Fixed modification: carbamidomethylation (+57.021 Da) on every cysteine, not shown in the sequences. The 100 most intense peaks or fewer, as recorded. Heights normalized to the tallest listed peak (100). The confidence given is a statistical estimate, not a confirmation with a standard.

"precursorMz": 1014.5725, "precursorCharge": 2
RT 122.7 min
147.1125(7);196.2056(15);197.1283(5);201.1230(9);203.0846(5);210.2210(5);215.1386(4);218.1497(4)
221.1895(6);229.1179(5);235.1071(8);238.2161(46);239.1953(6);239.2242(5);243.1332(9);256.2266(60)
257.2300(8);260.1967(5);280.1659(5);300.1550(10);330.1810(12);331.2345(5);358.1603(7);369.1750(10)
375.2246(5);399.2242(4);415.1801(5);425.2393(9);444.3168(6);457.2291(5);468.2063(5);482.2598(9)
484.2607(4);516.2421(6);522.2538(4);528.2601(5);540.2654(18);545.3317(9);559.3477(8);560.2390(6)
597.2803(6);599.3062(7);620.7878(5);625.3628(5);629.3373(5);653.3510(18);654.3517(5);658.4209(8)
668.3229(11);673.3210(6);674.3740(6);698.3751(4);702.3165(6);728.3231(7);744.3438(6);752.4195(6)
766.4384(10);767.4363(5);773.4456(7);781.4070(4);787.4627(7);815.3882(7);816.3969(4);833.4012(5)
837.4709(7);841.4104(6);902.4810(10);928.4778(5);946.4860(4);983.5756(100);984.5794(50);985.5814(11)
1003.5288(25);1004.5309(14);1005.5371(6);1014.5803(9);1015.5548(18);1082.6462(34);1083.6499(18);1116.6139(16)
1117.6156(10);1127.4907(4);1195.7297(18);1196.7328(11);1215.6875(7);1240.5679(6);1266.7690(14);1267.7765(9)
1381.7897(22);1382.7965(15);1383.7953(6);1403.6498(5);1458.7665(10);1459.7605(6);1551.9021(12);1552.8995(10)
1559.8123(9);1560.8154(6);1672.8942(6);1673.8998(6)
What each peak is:
y9 983.5756
y9 isotope 984.5794
y10 1082.6462
y13 1381.7897
PVLDDI internal 653.3510
y10 isotope 1083.6499
PVLDD internal 540.2654
y11 1195.7297
y13 isotope 1382.7965
y12 1266.7690
b3-H2O 330.1810
y15 1551.9021
y11 isotope 1196.7328
y9 2nd isotope 985.5814
IEG internal 300.1550
y15 isotope 1552.8995
PVLD internal 425.2393
y12 isotope 1267.7765
y2-NH3 201.1230
y5 559.3477
b2 235.1071
y7 787.4627
y1 147.1125
b8-H2O 815.3882
y4 444.3168
b5-H2O 516.2421
y13 2nd isotope 1383.7953
b7-H2O 744.3438
y6 674.3740
EGLD internal 415.1801
b8 833.4012
PVLDDI internal isotope 654.3517
b6-H2O 629.3373
LDDI internal 457.2291
y3 331.2345
b9-H2O 928.4778
DALV internal 399.2242
b9 946.4860
y2 218.1497
b8-H2O isotope 816.3969
Top candidate: FSIEGLDALVPVLDDIIAK (90%)
Modifications: none | Share of listed intensity explained: 49% | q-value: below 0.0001 | Source protein: 2-oxoglutarate dehydrogenase E1 component (sucA, A0ABM5LXN8) | Position in protein: 215-233 | Protein's organism: Bacillus atrophaeus | Observed mass: 2027.130 Da

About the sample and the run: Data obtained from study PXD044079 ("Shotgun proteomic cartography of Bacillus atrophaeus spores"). Sample organism: Bacillus atrophaeus ATCC 9372. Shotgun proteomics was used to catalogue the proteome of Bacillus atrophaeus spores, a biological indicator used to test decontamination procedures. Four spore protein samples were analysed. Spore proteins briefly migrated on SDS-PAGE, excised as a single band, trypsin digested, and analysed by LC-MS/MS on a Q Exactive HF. Conditions of this sample: strain: ATCC 9372; material: spores; extract: SDS-PAGE single band, trypsin digest. The digesting enzyme was trypsin. The peptides were measured on Q Exactive HF.